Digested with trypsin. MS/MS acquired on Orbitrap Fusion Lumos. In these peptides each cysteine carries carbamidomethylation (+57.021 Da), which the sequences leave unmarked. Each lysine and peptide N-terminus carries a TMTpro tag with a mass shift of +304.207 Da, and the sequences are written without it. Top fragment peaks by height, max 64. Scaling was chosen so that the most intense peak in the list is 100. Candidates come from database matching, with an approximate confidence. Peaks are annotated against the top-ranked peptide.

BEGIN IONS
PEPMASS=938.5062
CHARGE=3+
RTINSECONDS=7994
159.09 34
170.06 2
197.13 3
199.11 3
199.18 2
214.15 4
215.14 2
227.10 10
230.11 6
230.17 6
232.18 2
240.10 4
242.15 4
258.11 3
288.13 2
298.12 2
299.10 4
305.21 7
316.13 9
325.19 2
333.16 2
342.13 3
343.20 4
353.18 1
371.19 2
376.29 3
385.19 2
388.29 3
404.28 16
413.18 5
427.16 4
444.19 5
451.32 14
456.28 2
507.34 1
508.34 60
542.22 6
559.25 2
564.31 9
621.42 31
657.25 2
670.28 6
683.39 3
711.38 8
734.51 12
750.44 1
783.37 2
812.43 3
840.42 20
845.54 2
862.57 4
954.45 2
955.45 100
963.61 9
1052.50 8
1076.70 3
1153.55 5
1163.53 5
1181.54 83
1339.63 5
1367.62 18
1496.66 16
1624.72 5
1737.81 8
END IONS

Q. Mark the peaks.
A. 451.32 y1 +K; 508.34 y2 +G; 621.42 y3 +L; 734.51 y4 +L; 862.57 y5 +Q; 963.61 y6 +T; 1076.70 y7 +I; 404.28 b1 +V; 564.31 b2 +C; 711.38 b3 +F; 840.42 b4 +E; 955.45 b5 +D; 1052.50 b6 +P; 1181.54 b7 +E; 1367.62 b8 +W; 1496.66 b9 +E; 1624.72 b10 +Q; 1737.81 b11 +L; 845.54 y5-NH3; 1163.53 b7-H2O; 376.29 a1; 683.39 a3; 812.43 a4; 1153.55 a7; 1339.63 a8; 197.13 int(IT-H2O); 199.11 int(PE-CO); 214.15 int(QL-CO); 215.14 int(IT); 227.10 int(PE); 230.11 int(TQ); 240.10 int(EQ-H2O); 242.15 int(QL); 258.11 int(EQ); 288.13 int(EW-CO); 298.12 int(EW-H2O); 316.13 int(EW); 325.19 int(ITQ-H2O); 342.13 int(EDP); 343.20 int(ITQ); 353.18 int(EQL-H2O); 371.19 int(EQL); 413.18 int(PEW); 444.19 int(WEQ); 456.28 int(QLIT); 542.22 int(PEWE); 670.28 int(PEWEQ); 783.37 int(PEWEQL); 159.09 imm. W; 305.21 intact tag

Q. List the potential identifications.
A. VCFEDPEWEQLITQLLGK [99%]

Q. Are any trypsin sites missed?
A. The peptide contains none.

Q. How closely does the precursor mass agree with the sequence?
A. The error is 0.0 ppm relative to the theoretical m/z of 938.5062.

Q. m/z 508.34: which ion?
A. Peak m/z 508.34 -> y2: the last 2 residues (GK), charge 1+.

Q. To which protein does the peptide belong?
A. Myb-binding protein 1A (Mybbp1a, Q7TPV4), residues 1042 to 1059.